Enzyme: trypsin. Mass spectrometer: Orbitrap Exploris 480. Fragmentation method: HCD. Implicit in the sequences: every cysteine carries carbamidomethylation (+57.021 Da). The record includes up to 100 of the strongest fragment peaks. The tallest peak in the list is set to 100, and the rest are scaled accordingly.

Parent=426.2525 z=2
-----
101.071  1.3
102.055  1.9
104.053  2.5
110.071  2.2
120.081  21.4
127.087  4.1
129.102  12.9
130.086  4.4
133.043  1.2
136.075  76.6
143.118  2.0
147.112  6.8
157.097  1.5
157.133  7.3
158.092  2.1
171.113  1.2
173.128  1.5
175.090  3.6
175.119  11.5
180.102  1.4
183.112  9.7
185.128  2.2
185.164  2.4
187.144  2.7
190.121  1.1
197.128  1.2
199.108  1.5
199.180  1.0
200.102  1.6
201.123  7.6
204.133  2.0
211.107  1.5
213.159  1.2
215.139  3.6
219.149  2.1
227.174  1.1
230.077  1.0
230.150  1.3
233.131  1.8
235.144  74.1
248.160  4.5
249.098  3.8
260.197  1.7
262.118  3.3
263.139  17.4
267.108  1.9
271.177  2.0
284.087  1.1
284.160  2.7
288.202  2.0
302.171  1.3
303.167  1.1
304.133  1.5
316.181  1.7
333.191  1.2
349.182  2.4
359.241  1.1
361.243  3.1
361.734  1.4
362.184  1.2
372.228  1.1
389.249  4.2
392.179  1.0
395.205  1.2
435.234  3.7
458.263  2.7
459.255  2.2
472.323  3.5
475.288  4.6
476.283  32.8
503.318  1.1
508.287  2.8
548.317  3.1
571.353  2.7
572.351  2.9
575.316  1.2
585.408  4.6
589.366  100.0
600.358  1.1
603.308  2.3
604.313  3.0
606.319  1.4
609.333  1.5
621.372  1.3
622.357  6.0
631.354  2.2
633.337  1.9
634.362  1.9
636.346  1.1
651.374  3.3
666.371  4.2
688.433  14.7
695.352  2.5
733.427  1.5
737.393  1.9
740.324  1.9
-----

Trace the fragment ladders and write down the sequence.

The precursor appears at m/z 426.2525 with charge 2+; its neutral mass is 850.490 Da.

y fragments, read from the C-terminus, starting with one water and one proton (19.018):
y1 175.119: +156.101 = R
y2 288.202: +113.083 = L/I
y3 389.249: +101.047 = T
y4 476.283: +87.034 = S
y5 589.366: +113.083 = L/I
y6 688.433: +99.067 = V
Step from the final y ion to the whole peptide (MH+): 163.06 = Y

The peptide matched here is YVISTLR; its mass is calculated as 850.491 Da. The masses do not tell L from I, so that choice is not read from the ladders.

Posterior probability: 99%
Assigned peaks:
175.119 → y1 +R
288.202 → y2 +L
389.249 → y3 +T
476.283 → y4 +S
589.366 → y5 +I
688.433 → y6 +V
263.139 → b2 +YV
158.092 → y1-NH3
271.177 → y2-NH3
372.228 → y3-NH3
459.255 → y4-NH3
571.353 → y5-H2O
235.144 → a2
173.128 → internal IS-CO
183.112 → internal IS-H2O
185.164 → internal VI-CO
187.144 → internal TL-CO
197.128 → internal TL-H2O
201.123 → internal IS
213.159 → internal VI
215.139 → internal TL
284.160 → internal IST-H2O
302.171 → internal IST
136.075 → imm Y